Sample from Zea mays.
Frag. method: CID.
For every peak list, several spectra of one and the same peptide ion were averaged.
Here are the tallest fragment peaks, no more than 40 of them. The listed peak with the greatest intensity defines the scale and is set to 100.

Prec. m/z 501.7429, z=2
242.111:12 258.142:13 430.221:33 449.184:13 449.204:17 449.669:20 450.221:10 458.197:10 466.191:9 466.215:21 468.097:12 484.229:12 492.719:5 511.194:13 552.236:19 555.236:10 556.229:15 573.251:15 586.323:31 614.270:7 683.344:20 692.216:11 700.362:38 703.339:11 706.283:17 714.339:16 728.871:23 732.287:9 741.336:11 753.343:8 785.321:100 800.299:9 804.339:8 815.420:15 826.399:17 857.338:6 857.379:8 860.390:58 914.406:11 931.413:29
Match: AAC[Carbamidomethyl]NRPDAK
Assignment confidence: 99%
Mods: carbamidomethylation on C3
Formula: C39H67N15O14S
Cleavages seen: 6 of 8
Order taken from the database: P6-D7, A8-K9
Ion assignments: y4 (430.221) | y5 (586.323) | y6 (700.362) | y7 (860.390) | y8 (931.413) | y8++ (466.215) | b5 (573.251) | b7 (785.321) | y6-NH3 (683.344) | y8-NH3 (914.406) | b5-H2O (555.236) | b5-NH3 (556.229)